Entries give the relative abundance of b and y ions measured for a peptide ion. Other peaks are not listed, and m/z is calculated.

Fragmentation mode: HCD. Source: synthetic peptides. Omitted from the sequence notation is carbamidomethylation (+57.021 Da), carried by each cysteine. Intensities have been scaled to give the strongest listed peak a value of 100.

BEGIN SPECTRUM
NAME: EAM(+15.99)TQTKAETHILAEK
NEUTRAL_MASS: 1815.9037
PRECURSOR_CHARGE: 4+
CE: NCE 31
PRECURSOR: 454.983
mz[147.113]=100 = y1,mz[201.087]=18 = b2,mz[276.155]=17 = y2,mz[347.193]=37 = y3
mz[355.713]=22 = y6(2+),mz[406.237]=38 = y7(2+),mz[414.235]=12 = y11(3+),mz[456.921]=7 = y12(3+)
mz[460.277]=56 = y4,mz[470.759]=8 = y8(2+),mz[490.603]=49 = y13(3+),mz[506.277]=33 = y9(2+)
mz[539.615]=16 = y14(3+),mz[563.294]=12 = y15(3+),mz[570.325]=59 = y10(2+),mz[573.361]=38 = y5
mz[620.848]=27 = y11(2+),mz[684.878]=9 = y12(2+),mz[710.420]=11 = y6,mz[735.402]=8 = y13(2+)
mz[811.467]=12 = y7,mz[1011.547]=14 = y9
END SPECTRUM

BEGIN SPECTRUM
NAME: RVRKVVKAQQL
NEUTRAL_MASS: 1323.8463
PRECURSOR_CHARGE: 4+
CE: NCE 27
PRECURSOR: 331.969
mz[132.102]=20 = y1,mz[270.690]=6 = b4(2+),mz[313.219]=16 = b8(3+),mz[355.905]=49 = b9(3+)
mz[369.758]=27 = b6(2+),mz[393.248]=62 = y7(2+),mz[398.591]=45 = b10(3+),mz[433.806]=23 = b7(2+)
mz[469.325]=10 = b8(2+),mz[533.354]=100 = b9(2+)
END SPECTRUM

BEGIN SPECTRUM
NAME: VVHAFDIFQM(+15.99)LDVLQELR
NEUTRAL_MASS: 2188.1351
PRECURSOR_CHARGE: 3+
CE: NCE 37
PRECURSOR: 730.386
mz[175.119]=25 = y1,mz[199.144]=5 = b2,mz[288.203]=30 = y2,mz[336.203]=36 = b3
mz[407.240]=25 = b4,mz[417.246]=18 = y3,mz[529.277]=8 = b9(2+),mz[545.304]=42 = y4
mz[554.309]=11 = b5,mz[658.388]=63 = y5,mz[669.336]=73 = b6,mz[757.457]=58 = y6
mz[782.420]=79 = b7,mz[872.484]=100 = y7,mz[929.488]=29 = b8,mz[985.568]=55 = y8
mz[1057.547]=14 = b9,mz[1132.603]=7 = y9
END SPECTRUM

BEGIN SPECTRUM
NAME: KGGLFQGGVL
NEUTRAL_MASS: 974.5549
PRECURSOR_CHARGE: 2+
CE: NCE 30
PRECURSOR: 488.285
mz[132.102]=100 = y1,mz[186.124]=4 = b2,mz[231.170]=15 = y2,mz[243.145]=1 = b3
mz[252.152]=1 = b5(2+),mz[288.192]=1 = y3,mz[316.182]=13 = b6(2+),mz[344.692]=33 = b7(2+)
mz[356.229]=8 = b4,mz[373.203]=17 = b8(2+),mz[422.737]=1 = b9(2+),mz[473.272]=2 = y5
mz[503.298]=10 = b5,mz[620.340]=1 = y6,mz[631.356]=12 = b6,mz[688.378]=8 = b7
mz[733.424]=1 = y7,mz[745.399]=86 = b8,mz[844.468]=83 = b9
END SPECTRUM

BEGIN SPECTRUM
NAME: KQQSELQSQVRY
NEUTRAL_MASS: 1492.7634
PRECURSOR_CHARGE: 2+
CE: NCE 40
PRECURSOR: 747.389
mz[182.081]=5 = y1,mz[257.161]=45 = b2,mz[338.182]=29 = y2,mz[357.693]=2 = b6(2+)
mz[385.219]=14 = b3,mz[437.251]=15 = y3,mz[472.251]=7 = b4,mz[565.309]=20 = y4
mz[601.294]=5 = b5,mz[652.341]=63 = y5,mz[714.378]=3 = b6,mz[780.400]=62 = y6
mz[893.484]=76 = y7,mz[929.469]=4 = b8,mz[1022.527]=39 = y8,mz[1057.527]=10 = b9
mz[1109.559]=100 = y9,mz[1237.617]=81 = y10,mz[1365.676]=27 = y11
END SPECTRUM

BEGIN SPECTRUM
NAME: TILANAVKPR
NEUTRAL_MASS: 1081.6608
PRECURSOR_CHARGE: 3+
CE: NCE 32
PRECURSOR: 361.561
mz[175.119]=18 = y1,mz[200.637]=1 = y3(2+),mz[215.139]=21 = b2,mz[250.171]=5 = y4(2+)
mz[272.172]=52 = y2,mz[285.690]=21 = y5(2+),mz[342.711]=45 = y6(2+),mz[378.230]=52 = y7(2+)
mz[400.267]=65 = y3,mz[434.772]=28 = y8(2+),mz[499.335]=84 = y4,mz[570.372]=71 = y5
mz[684.415]=100 = y6,mz[755.452]=58 = y7,mz[868.536]=2 = y8
END SPECTRUM

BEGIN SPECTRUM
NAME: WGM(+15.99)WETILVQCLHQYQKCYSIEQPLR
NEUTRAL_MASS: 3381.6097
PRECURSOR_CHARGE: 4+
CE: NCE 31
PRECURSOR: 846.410
mz[175.119]=47 = y1,mz[244.108]=18 = b2,mz[385.256]=55 = y3,mz[391.143]=100 = b3
mz[513.314]=46 = y4,mz[583.287]=11 = y9(2+),mz[617.305]=13 = y14(3+),mz[642.357]=71 = y5
mz[647.335]=34 = y10(2+),mz[755.441]=43 = y6,mz[784.053]=38 = y18(3+),mz[792.896]=22 = y12(2+)
mz[821.747]=39 = y19(3+),mz[842.473]=96 = y7,mz[856.925]=26 = y13(2+),mz[859.442]=34 = y20(3+)
mz[893.124]=33 = y21(3+),mz[925.454]=56 = y14(2+),mz[981.996]=16 = y15(2+),mz[998.165]=26 = y23(3+)
mz[1005.536]=70 = y8,mz[1062.012]=48 = y16(2+),mz[1126.041]=66 = y17(2+),mz[1165.567]=47 = y9
mz[1175.575]=72 = y18(2+),mz[1232.117]=72 = y19(2+)
END SPECTRUM